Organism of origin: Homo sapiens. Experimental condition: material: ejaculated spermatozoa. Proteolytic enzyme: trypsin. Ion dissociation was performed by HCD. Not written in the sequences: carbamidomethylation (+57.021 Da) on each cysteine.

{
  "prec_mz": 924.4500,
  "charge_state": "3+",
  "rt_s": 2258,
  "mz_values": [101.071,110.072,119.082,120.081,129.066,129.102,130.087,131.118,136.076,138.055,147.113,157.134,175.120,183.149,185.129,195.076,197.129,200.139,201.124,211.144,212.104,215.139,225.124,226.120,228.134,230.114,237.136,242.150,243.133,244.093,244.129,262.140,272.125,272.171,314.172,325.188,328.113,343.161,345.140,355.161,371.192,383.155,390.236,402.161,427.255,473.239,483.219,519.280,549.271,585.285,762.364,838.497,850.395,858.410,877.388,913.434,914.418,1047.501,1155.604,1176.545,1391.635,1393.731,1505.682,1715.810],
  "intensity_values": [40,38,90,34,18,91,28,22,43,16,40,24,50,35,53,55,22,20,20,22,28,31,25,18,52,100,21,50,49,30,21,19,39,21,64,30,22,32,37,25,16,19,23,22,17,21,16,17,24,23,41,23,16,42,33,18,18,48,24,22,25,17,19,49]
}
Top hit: TQDGVALEIQPLNSQEGIDNEEKDK with an M+1 precursor
Reliability: 0.80
Alternatives: TQDGVALEIQ(+0.98)PLNSQEGIDNEEKDK - 0.10
Labelled peaks under the best match: 101.071 -> Imm-Q | 129.102 -> y1-18 | 130.087 -> y1-17 | 147.113 -> y1 | 212.104 -> b2-18 | 228.134 -> internal-GVA | 230.114 -> b2 | 244.129 -> y2-18 | 262.140 -> y2 | 272.125 -> internal-DGV | 314.172 -> internal-ALE | 325.188 -> internal-PLN | 328.113 -> b3-17 | 343.161 -> internal-IDN | 345.140 -> b3 | 371.192 -> internal-EIQ | 390.236 -> y3 | 402.161 -> b4 | 427.255 -> internal-ALEI | 483.219 -> b5-18 | 519.280 -> y4 | 762.364 -> y6 | 858.410 -> y15^2 | 877.388 -> y7 | 913.434 -> y16-18^2 | 1047.501 -> y9 | 1176.545 -> y10 | 1391.635 -> y12 | 1505.682 -> y13 | 1715.810 -> y15